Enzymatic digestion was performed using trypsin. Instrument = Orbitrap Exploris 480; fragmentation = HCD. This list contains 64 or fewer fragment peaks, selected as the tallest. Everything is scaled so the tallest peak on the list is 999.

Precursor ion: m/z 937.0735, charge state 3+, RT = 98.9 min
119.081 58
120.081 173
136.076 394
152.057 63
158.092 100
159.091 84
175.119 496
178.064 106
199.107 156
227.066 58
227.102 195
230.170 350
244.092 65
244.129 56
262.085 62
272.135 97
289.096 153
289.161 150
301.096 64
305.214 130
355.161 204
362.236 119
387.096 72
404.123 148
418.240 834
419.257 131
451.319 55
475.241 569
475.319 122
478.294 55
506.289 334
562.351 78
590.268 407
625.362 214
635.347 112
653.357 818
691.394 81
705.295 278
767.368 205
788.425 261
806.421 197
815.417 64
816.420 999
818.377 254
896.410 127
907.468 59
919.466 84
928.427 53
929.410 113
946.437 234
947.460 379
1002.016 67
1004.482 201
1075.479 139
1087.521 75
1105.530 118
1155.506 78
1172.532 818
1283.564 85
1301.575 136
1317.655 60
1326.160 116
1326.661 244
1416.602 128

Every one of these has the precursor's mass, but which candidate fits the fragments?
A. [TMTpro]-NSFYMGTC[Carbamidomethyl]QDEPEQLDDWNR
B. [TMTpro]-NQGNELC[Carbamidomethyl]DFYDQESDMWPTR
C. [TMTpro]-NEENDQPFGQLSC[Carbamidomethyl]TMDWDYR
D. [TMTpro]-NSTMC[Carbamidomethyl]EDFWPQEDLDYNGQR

Choice A, [TMTpro]-NSFYMGTC[Carbamidomethyl]QDEPEQLDDWNR.

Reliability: 0.99
Identified fragments:
mz,ion
816.420,b4
653.357,b3
1172.532,y9
475.241,y3
175.119,y1
590.268,y4
136.076,Y immonium
947.460,b5
506.289,b2
705.295,y5
788.425,a4
818.377,y6
946.437,y7
625.362,a3
355.161,int. PEQ
1004.482,b6
227.102,int. EP
120.081,F immonium
199.107,int. EP-CO
289.096,int. C[Carbamidomethyl]Q
289.161,y2
404.123,int. C[Carbamidomethyl]QD
1075.479,y8
1301.575,y10
419.257,b1
305.214,tag ion
1416.602,y11
1105.530,b7
929.410,y7-NH3
635.347,b3-H2O
158.092,y1-NH3
272.135,y2-NH3
1283.564,y10-H2O
919.466,a5
159.091,W immonium
1155.506,y9-NH3
1087.521,b7-H2O
244.092,int. QD
262.085,int. TC[Carbamidomethyl]
478.294,a2
928.427,y7-H2O
Apparently also in the isolation window: [TMTpro]-GLSEDTTEETLK[TMTpro]ESFDGSVR (3+, m/z 936.82): y4 418.240, b2 475.319, b3 562.351, b4 691.394, y7 767.368, b5 806.421, y8 896.410, b6 907.468